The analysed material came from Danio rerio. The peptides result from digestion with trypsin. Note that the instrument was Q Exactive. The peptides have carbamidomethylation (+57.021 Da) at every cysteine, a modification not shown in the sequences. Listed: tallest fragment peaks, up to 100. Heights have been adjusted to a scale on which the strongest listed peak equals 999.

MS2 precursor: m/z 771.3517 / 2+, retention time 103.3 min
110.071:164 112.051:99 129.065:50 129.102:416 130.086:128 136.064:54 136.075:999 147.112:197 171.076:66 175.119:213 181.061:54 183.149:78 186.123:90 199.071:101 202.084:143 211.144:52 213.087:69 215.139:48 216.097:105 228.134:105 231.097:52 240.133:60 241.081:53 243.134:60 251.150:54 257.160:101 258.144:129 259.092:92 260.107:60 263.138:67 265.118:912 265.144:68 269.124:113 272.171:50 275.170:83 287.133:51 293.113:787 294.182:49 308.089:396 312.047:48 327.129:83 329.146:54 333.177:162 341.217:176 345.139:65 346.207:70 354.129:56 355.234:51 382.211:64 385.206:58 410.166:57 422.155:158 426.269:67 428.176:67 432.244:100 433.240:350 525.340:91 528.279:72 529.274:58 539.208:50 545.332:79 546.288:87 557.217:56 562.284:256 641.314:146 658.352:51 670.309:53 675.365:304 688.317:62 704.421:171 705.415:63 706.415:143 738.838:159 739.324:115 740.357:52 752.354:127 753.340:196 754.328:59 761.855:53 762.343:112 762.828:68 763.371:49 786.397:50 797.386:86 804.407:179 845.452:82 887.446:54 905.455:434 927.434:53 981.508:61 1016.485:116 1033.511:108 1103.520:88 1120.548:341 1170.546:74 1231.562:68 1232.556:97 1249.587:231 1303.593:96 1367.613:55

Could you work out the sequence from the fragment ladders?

With a charge of 2+, the precursor at m/z 771.3517 amounts to 1540.689 Da as a neutral molecule.

With water plus a proton (19.018) as the starting point, the y ladder from the C-terminus reads:
y1 147.112: +128.094 = K
y2 275.170: +128.058 = Q
y3 346.207: +71.037 = A
y4 433.240: +87.033 = S
y5 562.284: +129.044 = E
y6 675.365: +113.081 = L/I
y7 804.407: +129.042 = E
y8 905.455: +101.048 = T
y9 1033.511: +128.056 = Q
y10 1120.548: +87.037 = S
y11 1249.587: +129.039 = E
End of the y ladder to MH+: 292.11 = a gap that could be E + Y

b ions, from the N-terminus, starting at a proton (1.007):
b2 293.113: +292.106 = a gap that could be E + Y
b3 422.155: +129.042 = E

Combined: <292.106>ESQTELESAQK. These steps give only the mass of each gap. Each L may be isoleucine.

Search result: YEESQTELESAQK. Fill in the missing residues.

292.106: YE, 292.106 by calculation
The peptide's calculated mass is 1540.689 Da.

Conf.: very strong, 99%
Annotated peaks: {"147.112": "y1", "275.170": "y2", "346.207": "y3", "433.240": "y4", "562.284": "y5", "675.365": "y6", "804.407": "y7", "905.455": "y8", "1033.511": "y9", "1120.548": "y10", "1249.587": "y11", "293.113": "b2", "422.155": "b3", "129.102": "y1-H2O", "130.086": "y1-NH3", "257.160": "y2-H2O", "258.144": "y2-NH3", "786.397": "y7-H2O", "887.446": "y8-H2O", "1016.485": "y9-NH3", "1103.520": "y10-NH3", "1232.556": "y11-NH3", "265.118": "a2", "762.343": "parent-H2O 2+", "213.087": "internal TE-H2O", "215.139": "internal EL-CO", "216.097": "internal SQ", "231.097": "internal TE", "241.081": "internal EE-H2O", "243.134": "internal EL", "259.092": "internal EE", "269.124": "internal SAQ-H2O", "287.133": "internal SAQ", "327.129": "internal ESQ-H2O", "345.139": "internal ESQ", "136.075": "immonium Y"}